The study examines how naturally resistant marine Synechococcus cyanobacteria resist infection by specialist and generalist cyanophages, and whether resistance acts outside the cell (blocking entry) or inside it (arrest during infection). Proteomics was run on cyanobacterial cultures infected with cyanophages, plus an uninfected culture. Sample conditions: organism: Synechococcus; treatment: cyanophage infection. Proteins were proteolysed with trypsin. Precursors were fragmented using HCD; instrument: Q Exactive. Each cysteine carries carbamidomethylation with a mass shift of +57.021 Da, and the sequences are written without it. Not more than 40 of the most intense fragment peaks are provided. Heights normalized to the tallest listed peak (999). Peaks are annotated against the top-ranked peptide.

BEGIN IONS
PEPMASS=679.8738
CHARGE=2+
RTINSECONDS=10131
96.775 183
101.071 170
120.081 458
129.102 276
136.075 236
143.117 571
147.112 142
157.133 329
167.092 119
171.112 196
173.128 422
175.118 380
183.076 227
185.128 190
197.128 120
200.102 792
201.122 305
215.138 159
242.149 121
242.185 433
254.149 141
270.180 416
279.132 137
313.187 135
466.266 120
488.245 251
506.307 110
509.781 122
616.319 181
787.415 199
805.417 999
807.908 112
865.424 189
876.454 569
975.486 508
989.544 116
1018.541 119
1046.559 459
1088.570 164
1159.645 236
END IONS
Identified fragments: 175.118 is y1 +R; 506.307 is y4 +AFI; 805.417 is y7 +PSD; 876.454 is y8 +A; 989.544 is y9 +L; 1046.559 is y10 +G; 1159.645 is y11 +L; 200.102 is b2 +AQ; 313.187 is b3 +L; 787.415 is y7-H2O; 183.076 is b2-NH3; 466.266 is b5-NH3; 143.117 is internal LG-CO; 157.133 is internal LA-CO; 171.112 is internal LG; 185.128 is internal LA; 242.149 is internal QL; 101.071 is imm(Q); 120.081 is imm(F)
Proposed peptides:
1) AQLGLAPSDAFIR (99%)
Modifications: none; Calculated monoisotopic mass: 1357.7354 Da; Share of listed intensity explained: 57%; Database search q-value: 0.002; Neutral mass: 1357.733 Da; Order not shown by the fragments: A1-Q2, P7-D9, A10-I12